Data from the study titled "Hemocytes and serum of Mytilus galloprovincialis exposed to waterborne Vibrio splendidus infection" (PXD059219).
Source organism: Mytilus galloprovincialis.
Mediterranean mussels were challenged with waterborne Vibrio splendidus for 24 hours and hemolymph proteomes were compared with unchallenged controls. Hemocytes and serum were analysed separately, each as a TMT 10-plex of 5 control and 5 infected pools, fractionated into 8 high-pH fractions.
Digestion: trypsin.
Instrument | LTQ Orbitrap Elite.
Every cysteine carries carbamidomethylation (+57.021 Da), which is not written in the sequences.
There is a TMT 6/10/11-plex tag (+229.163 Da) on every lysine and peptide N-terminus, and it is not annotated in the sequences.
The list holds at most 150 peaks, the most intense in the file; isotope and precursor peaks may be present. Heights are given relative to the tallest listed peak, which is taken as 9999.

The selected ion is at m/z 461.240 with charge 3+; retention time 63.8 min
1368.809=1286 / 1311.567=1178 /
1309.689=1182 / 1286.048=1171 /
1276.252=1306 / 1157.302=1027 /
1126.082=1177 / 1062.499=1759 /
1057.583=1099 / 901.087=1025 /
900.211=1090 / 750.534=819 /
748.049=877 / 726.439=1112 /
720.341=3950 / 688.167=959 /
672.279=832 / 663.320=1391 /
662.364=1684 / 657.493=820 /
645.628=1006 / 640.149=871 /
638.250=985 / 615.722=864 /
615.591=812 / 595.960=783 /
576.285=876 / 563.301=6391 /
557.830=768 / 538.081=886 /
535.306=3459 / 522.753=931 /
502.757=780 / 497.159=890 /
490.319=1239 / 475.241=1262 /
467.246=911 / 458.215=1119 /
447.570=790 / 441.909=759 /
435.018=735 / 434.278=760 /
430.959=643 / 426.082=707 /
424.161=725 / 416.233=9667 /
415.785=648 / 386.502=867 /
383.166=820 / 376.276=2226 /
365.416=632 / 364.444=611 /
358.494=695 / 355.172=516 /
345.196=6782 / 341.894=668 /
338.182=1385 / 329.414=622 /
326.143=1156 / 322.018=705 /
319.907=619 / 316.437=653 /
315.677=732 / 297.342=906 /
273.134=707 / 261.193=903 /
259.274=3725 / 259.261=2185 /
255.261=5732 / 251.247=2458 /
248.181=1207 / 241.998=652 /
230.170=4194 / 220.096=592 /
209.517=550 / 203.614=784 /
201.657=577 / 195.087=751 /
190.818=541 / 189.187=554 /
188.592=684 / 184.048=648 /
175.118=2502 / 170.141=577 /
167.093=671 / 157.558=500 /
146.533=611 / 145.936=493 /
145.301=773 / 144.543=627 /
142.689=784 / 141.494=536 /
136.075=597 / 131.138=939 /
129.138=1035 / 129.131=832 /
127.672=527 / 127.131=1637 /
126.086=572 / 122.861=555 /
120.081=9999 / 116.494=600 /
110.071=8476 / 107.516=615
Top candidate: N[Deamidated]AFVGSTHYR (near certain, 99%)
Formula: C59[13C]4H93N16[15N]O18
Intensity explained: 47%
Precursor neutral mass: 1380.698 Da
Residues the ladder does not order: none
Fragment assignments: Imm-H = 110.07 | Imm-F = 120.08 | reporter ion = 127.13 | reporter ion = 129.13 | reporter ion = 129.14 | reporter ion = 131.14 | Imm-Y = 136.08 | y1 = 175.12 | tag ion = 230.17 | internal STH = 326.14 | y2 = 338.18 | b1 = 345.20 | internal GSTH = 383.17 | b2 = 416.23 | y3-NH3 = 458.22 | y3 = 475.24 | a3 = 535.31 | b3 = 563.30 | y4 = 576.29 | b4 = 662.36 | y5 = 663.32 | y6 = 720.34